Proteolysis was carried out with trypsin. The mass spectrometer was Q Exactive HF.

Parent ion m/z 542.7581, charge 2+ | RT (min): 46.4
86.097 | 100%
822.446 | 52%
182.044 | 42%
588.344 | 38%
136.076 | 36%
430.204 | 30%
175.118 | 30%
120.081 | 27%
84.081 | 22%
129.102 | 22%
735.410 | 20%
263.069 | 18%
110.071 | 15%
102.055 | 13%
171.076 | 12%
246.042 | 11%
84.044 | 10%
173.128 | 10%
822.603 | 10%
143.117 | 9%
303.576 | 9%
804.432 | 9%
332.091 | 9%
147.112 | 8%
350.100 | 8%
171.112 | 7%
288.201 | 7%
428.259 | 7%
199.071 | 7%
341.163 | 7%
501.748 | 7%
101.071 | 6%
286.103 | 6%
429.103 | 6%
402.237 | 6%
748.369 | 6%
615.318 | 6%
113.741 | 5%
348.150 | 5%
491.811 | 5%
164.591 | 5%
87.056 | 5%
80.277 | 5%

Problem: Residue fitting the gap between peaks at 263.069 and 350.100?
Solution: The gap is 87.031, which matches serine (S), residue mass 87.032.

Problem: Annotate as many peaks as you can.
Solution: {"y1 +R": 175.118, "y2 +L": 288.201, "y5 +SVN": 588.344, "y6 +F": 735.410, "y7 +S": 822.446, "b2 +DM[+15.9949]": 263.069, "b3 +S": 350.100, "y7-18": 804.432, "b2-64": 199.071, "b3-64": 286.103, "b3-18": 332.091, "imm. L/I": 86.097, "imm. N": 87.056, "imm. F": 120.081}

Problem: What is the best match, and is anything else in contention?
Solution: DM[+15.9949]SFSVNLR
Match probability: 99%
Also possible: -